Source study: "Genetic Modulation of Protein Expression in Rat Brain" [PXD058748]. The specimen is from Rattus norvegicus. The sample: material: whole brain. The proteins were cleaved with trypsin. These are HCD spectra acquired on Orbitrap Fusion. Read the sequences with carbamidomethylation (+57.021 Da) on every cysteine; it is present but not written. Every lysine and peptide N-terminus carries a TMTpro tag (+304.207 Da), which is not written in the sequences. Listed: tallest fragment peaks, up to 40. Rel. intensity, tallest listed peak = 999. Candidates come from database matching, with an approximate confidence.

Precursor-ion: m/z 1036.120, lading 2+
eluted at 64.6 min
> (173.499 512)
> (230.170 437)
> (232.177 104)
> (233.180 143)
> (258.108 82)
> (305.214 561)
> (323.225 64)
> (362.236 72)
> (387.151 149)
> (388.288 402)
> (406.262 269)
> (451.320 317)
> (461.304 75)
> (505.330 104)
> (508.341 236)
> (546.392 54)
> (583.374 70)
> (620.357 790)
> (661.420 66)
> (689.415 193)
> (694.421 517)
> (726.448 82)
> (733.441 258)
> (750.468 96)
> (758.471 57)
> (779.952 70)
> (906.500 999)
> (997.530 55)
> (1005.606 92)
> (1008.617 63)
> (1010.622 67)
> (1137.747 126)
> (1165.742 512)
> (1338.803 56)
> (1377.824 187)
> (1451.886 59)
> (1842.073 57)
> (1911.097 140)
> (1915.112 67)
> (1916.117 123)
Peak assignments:
- 451.32: y1
- 508.34: y2
- 694.42: y3
- 906.50: y5
- 1338.80: y6
- 1451.89: y7
- 726.45: y7^2
- 406.26: b1
- 505.33: b2
- 620.36: b3
- 733.44: b4
- 1165.74: b5
- 583.37: b5^2
- 1377.82: b7
- 689.42: b7^2
- 1137.75: a5
- 546.39: internal LK
- 661.42: internal DLK
- 758.47: internal DLKP
- 305.21: whole tag
Assignment: TVDLKPDWGK - 99%
Chemical formula: C77[13C]21H158N16[15N]6O25
Calculated mass: 2070.2295 Da
Matched intensity: 66%
Backbone bonds with an ion: 8 of 9
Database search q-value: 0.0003
Protein match: Stress-induced-phosphoprotein 1 (Stip1, O35814)
Position in protein: 64-73
Protein's organism: Rattus norvegicus
Neutral mass: 2070.225 Da
Stretches of unproven order: P6-D7